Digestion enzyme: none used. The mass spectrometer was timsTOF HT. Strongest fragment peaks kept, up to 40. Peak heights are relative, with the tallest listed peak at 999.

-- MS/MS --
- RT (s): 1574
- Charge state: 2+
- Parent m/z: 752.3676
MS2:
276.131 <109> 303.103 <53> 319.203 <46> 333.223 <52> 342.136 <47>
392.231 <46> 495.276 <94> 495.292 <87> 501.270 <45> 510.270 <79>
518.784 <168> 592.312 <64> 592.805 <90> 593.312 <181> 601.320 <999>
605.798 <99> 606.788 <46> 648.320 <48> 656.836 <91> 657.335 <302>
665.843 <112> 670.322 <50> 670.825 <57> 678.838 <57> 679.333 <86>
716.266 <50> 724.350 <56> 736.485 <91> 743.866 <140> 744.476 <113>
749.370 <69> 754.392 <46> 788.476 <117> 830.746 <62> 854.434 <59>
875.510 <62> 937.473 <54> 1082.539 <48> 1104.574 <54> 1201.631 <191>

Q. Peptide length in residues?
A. 12 residues.

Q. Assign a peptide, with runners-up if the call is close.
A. (ac)-MEPDNSPRKIQF
How sure: very strong

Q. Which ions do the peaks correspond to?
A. [(303.103, "b(2)"), (495.276, "y(8)^2"), (592.312, "y(10)-H2O^2"), (592.805, "y(10)-NH3^2"), (601.320, "y(10)^2"), (605.798, "b(10)^2"), (656.836, "y(11)-H2O^2"), (657.335, "y(11)-NH3^2"), (665.843, "y(11)^2"), (716.266, "b(6)"), (788.476, "y(6)"), (875.510, "y(7)"), (1104.574, "y(9)"), (1201.631, "y(10)")]

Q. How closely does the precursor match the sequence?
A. The m/z should be 752.3667 in theory, so the error is +1.3 ppm.

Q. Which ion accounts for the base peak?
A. The peak at m/z 601.320 is assigned to y(10)^2, which represents the last 10 residues (PDNSPRKIQF), charge 2+.

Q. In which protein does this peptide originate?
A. Protein phosphatase 1 regulatory subunit 1A (Ppp1r1a, Q9ERT9), residues 1 to 12.

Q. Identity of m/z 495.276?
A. The peak at m/z 495.276 comes from y(8)^2, that is, the last 8 residues (NSPRKIQF), charge 2+.